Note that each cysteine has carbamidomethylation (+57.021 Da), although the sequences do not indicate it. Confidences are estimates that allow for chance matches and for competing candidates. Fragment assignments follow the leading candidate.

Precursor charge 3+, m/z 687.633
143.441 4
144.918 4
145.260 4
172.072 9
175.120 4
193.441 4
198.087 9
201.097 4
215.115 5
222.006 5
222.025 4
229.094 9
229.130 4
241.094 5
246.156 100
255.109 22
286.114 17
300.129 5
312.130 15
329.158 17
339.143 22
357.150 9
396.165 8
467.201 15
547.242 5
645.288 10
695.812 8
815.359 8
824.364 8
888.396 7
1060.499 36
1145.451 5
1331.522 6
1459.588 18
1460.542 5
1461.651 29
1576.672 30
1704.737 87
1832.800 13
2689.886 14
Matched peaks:
b3	172.072
y1	175.120
a4	201.097
b4	229.094
y2-NH3	229.130
y2	246.156
b5	286.114
a6	329.158
b6-H2O	339.143
b6	357.150
b7-H2O	396.165
b8-H2O	467.201
y5	547.242
y12^2+	645.288
y13^2+	695.812
y16-H2O^2+	815.359
y16^2+	824.364
y18^2+	888.396
y9	1060.499
y14	1461.651
y15	1576.672
y17	1704.737
y19	1832.800
Putative peptide: GGGGGAGADATGGDVREEGEDAR, 0.99
Chemical formula: C78H125N29O37
Monoisotopic mass: 2059.8791 Da
Intensity explained: 77%
Bond coverage: 13 of 22
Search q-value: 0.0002
Stretches of unproven order: G12-D14, V15-E18, G19-D21

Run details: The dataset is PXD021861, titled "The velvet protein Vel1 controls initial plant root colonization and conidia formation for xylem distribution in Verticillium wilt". The specimen is from Verticillium dahliae JR2. Sample details: strain: JR2; material: mycelium; medium: potato dextrose medium; time: 72 h growth; extract: GFP-Trap affinity pull-down. Protein cleavage by trypsin. The mass spectrometer was Q Exactive HF. These are deconvoluted peaks, so an ion of higher charge, the precursor included, can appear at its 1+ m/z.